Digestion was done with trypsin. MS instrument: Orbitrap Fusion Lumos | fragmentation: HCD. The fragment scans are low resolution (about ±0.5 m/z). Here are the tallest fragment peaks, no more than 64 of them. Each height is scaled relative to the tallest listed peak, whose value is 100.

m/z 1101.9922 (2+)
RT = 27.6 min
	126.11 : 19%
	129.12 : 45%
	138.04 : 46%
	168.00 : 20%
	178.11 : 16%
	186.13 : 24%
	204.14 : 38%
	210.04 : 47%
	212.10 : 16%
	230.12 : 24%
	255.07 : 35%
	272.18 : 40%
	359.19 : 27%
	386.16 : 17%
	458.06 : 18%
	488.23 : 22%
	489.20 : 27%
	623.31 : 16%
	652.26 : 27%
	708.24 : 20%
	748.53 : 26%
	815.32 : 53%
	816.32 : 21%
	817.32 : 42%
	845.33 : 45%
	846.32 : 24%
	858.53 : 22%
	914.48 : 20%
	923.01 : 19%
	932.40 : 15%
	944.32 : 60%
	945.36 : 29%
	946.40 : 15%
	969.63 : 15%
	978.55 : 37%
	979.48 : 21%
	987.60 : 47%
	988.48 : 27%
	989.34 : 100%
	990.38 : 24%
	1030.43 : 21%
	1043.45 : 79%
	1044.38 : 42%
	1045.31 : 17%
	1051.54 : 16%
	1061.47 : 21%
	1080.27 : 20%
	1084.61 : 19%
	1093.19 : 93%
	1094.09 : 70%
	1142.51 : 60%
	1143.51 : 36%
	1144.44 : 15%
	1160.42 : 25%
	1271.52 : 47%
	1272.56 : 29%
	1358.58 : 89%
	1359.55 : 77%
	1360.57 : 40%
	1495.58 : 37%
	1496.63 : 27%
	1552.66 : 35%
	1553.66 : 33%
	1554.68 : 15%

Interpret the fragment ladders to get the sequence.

A precursor at m/z 1101.9922 with charge 2+ means a neutral mass of 2201.970 Da.

y series, read from the C-terminus, beginning at water plus a proton (19.018):
y2 272.18: +253.16 = a gap that may be P + R (this step gives no order)
y3 386.16: +113.98 = N
y4 489.20: +103.04 = C
y5 652.26: +163.06 = Y
y6 815.32: +163.06 = Y
y7 944.32: +129.00 = E
y8 1043.45: +99.13 = V
y9 1142.51: +99.06 = V
y10 1271.52: +129.01 = E
y11 1358.58: +87.06 = S
y12 1495.58: +137.00 = H
y13 1552.66: +57.08 = G
From the final y ion to the full peptide (MH+): 650.32 = a stretch of undetermined residues

b ions read from the N-terminal end; the starting point is a proton (1.007):
b2 230.12: +229.11 = a gap that may be D + N, or K/Q + T (this step gives no order)
b3 359.19: +129.07 = E
b4 488.23: +129.04 = E
b6 708.24: +220.01 = a gap that may be G + Y (this step gives no order)
b7 845.33: +137.09 = H
b8 932.40: +87.07 = S
b9 1061.47: +129.07 = E
b10 1160.42: +98.95 = V

Joining the ladders at b 488.23 and y 1552.66: 163.09 = Y

Partial sequence: (229.11 Da)EEYGHSEVVEYYCN(253.16 Da).

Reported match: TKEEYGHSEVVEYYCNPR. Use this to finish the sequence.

229.11 Da is TK, whose residues add up to 229.143.
253.16 Da is PR, whose residues add up to 253.154.
Whole peptide: calculated 2201.969 Da, measured 2201.970.

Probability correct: 0.99
Peak identities: y2+ 272.18 | y3+ 386.16 | y4+ 489.20 | y5+ 652.26 | y6+ 815.32 | y7+ 944.32 | y8+ 1043.45 | y9+ 1142.51 | y10+ 1271.52 | y11+ 1358.58 | y12+ 1495.58 | y12++ 748.53 | y13+ 1552.66 | y14++ 858.53 | y15++ 923.01 | y16++ 987.60 | y17++ 1051.54 | b2+ 230.12 | b3+ 359.19 | b4+ 488.23 | b6+ 708.24 | b7+ 845.33 | b8+ 932.40 | b9+ 1061.47 | b10+ 1160.42 | y2-NH3+ 255.07 | b2-H2O+ 212.10 | a5+ 623.31 | a7+ 817.32 | precursor-H2O++ 1093.19 | y6+ iso1 816.32 | b7+ iso1 846.32 | y7+ iso1 945.36 | y8+ iso1 1044.38 | y9+ iso1 1143.51 | y10+ iso1 1272.56 | y11+ iso1 1359.55 | y12+ iso1 1496.63 | y13+ iso1 1553.66